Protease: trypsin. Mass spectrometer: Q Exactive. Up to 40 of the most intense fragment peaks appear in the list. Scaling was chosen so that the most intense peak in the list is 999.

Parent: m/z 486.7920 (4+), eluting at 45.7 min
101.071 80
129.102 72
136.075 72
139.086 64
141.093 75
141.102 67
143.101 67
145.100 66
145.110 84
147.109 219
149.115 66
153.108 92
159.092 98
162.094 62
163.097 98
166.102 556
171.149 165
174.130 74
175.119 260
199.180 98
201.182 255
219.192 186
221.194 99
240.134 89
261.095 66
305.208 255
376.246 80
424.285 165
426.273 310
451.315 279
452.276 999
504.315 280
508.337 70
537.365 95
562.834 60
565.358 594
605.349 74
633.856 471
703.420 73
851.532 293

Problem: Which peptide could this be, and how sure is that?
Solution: [iTRAQ8plex]-FLIGSDGVPFK[iTRAQ8plex]R, firm, 99%

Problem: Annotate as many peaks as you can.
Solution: 452.276 b1; 565.358 b2; 633.856 y9++; 426.273 y4++; 851.532 y4; 504.315 y6++; 175.119 y1; 424.285 a1; 537.365 a2; 605.349 y8++

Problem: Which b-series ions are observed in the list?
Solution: b1 and b2.